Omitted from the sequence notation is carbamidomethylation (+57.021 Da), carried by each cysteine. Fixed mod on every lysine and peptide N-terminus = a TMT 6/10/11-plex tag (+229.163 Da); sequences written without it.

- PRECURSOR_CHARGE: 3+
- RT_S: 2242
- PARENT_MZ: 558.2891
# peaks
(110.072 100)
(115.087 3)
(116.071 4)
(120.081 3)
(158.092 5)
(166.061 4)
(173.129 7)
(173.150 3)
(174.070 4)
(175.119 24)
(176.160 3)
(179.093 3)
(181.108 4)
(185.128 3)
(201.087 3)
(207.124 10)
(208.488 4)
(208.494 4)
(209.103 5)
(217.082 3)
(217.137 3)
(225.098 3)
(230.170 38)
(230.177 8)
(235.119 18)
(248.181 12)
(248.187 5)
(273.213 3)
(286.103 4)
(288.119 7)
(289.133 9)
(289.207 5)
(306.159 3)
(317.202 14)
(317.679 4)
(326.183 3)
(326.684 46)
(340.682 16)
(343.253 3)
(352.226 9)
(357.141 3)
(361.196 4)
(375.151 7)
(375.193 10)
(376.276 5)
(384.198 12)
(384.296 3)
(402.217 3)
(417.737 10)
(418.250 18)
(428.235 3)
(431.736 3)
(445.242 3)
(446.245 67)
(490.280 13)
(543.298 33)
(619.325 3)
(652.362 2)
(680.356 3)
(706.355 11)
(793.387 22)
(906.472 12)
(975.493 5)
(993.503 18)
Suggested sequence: SEPHSLSSEALMR
How sure: firm, 99%
Could also be: nothing close
Mods: only the fixed ones
Molecular formula: C67[13C]4H118N19[15N]O24S
Intensity explained: 74%
Bonds covered: 11 of 12
Source protein: Diablo IAP-binding mitochondrial protein (DIABLO, Q9NR28)
Measured neutral mass: 1671.845 Da
Residues whose order the peaks leave open: A10-L11
Peak labels: 110.072 -> H immonium, 446.245 -> b(2), 230.170 -> whole tag, 543.298 -> b(3), 175.119 -> y(1), 793.387 -> y(7), 993.503 -> y(9), 418.250 -> a(2), 235.119 -> PH internal, 340.682 -> b(4)++, 317.202 -> b(1), 490.280 -> y(4), 906.472 -> y(8), 384.198 -> b(5)++, 706.355 -> y(6), 375.193 -> b(5)-H2O++, 207.124 -> PH-CO internal, 289.133 -> y(2)-NH3, 288.119 -> SEA internal, 375.151 -> SSEA internal, 158.092 -> y(1)-NH3, 975.493 -> y(9)-H2O, 289.207 -> a(1), 619.325 -> y(5), 225.098 -> HS internal, 402.217 -> y(3)-NH3, 306.159 -> y(2), 428.235 -> b(2)-H2O, 431.736 -> b(6)-H2O++, 680.356 -> b(4), 185.128 -> AL internal, 201.087 -> EA internal, 217.082 -> SE internal, 652.362 -> a(4)

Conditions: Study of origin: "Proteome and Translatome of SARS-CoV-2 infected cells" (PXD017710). The origin of the sample is Homo sapiens. Recorded for this sample: run type: fraction series; material: cells; fraction: 8. Digestion of the proteins employed trypsin. Setup: Q Exactive HF, HCD.